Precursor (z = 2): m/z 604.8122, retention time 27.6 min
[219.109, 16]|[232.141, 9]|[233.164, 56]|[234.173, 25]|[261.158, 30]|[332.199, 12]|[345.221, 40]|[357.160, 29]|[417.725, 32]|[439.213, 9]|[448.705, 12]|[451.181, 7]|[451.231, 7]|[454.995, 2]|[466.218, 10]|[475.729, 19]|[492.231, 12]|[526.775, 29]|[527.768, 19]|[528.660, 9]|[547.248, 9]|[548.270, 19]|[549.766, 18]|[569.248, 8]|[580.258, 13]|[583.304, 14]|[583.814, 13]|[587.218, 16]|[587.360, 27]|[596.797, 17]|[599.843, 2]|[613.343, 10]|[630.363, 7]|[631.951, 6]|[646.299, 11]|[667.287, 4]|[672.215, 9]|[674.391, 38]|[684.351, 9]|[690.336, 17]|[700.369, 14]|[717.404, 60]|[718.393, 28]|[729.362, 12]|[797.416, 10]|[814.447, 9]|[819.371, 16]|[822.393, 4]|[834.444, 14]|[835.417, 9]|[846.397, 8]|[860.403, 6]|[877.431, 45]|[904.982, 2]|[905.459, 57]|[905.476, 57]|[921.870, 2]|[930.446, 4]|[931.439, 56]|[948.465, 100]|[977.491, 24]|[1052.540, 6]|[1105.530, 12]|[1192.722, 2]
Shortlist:
1. LFAC[Carbamidomethyl]SNK[Carbamyl]IGR [85%]
Elemental formula: C51H85N17O15S
Calculated mass: 1207.6132 Da
Precursor mass error: -2.8 ppm
Explained intensity: 44%
Backbone bonds with an ion: 7 of 9
Source protein: Gelsolin (GSN, Q3SX14)
Order taken from the database: N6-K7, G9-R10
Identified fragments: 232.141 [y(2)], 233.164 [a(2)], 261.158 [b(2)], 332.199 [b(3)], 345.221 [y(3)], 439.213 [y(7)++], 466.218 [y(8)-NH3++], 492.231 [b(4)], 548.270 [y(9)++], 613.343 [y(5)-NH3], 630.363 [y(5)], 700.369 [y(6)-NH3], 717.404 [y(6)], 846.397 [b(7)-H2O], 860.403 [y(7)-NH3], 877.431 [y(7)], 930.446 [y(8)-H2O], 931.439 [y(8)-NH3], 948.465 [y(8)], 977.491 [b(8)]

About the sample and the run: Protein digestion was performed with trypsin. Spectra from maXis.